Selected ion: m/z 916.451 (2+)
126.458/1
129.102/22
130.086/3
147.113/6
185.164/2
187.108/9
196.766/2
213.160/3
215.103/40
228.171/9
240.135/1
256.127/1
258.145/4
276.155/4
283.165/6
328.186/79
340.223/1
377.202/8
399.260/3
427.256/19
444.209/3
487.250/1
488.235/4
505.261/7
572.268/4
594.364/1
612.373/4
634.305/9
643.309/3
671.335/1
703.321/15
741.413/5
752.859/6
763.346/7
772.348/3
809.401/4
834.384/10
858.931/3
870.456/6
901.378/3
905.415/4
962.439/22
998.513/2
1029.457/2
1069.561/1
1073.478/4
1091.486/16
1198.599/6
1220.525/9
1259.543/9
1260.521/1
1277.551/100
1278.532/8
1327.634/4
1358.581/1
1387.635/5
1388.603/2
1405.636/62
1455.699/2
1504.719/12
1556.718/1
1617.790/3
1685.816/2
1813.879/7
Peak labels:
147.113	y1
276.155	y2
377.202	y3
505.261	y4
634.305	y5
763.346	y6
834.384	y7
905.415	y8
962.439	y9
1091.486	y10
1220.525	y11
1277.551	y12
1405.636	y13
703.321	y13²⁺
1504.719	y14
752.859	y14²⁺
1617.790	y15
809.401	y15²⁺
858.931	y16²⁺
215.103	b2
328.186	b3
427.256	b4
612.373	b6
741.413	b7
870.456	b8
998.513	b10
1069.561	b11
1198.599	b12
1327.634	b13
1455.699	b14
129.102	y1-H2O
130.086	y1-NH3
258.145	y2-H2O
487.250	y4-H2O
488.235	y4-NH3
444.209	y8-H2O²⁺
1073.478	y10-H2O
1259.543	y12-H2O
1260.521	y12-NH3
1387.635	y13-H2O
1388.603	y13-NH3
594.364	b6-H2O
187.108	a2
399.260	a4
185.164	internal-VL-CO
213.160	internal-VL
228.171	internal-VK
Best candidate: DVLVKGEEGAAEEQTEK
Chance of being right: 99%
Mods: none | Theoretical neutral mass: 1830.8847 Da | Matched intensity: 92% | Bonds covered: 16 of 16 | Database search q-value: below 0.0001 | Protein match: Monothiol glutaredoxin-5, mitochondrial (SMACR_04488, A0A8S9A1R8) | Species: Sordaria macrospora | Neutral mass: 1830.887 Da | Residues whose order the peaks leave open: none

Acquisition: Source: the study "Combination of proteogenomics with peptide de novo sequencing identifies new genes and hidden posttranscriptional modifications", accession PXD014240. The sample material stems from Sordaria macrospora. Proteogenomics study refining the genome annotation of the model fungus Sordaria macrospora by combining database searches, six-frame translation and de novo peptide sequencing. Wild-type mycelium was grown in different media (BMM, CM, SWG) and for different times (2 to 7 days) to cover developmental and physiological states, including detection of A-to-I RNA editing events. Sample details: strain: R19027 (wild type); genotype: wild type; genome: PRJNA391581; material: mycelium; time: 7 days; medium: BMM liquid medium; method: trypsin digestion, pH 8. The protein sample was treated with trypsin for digestion.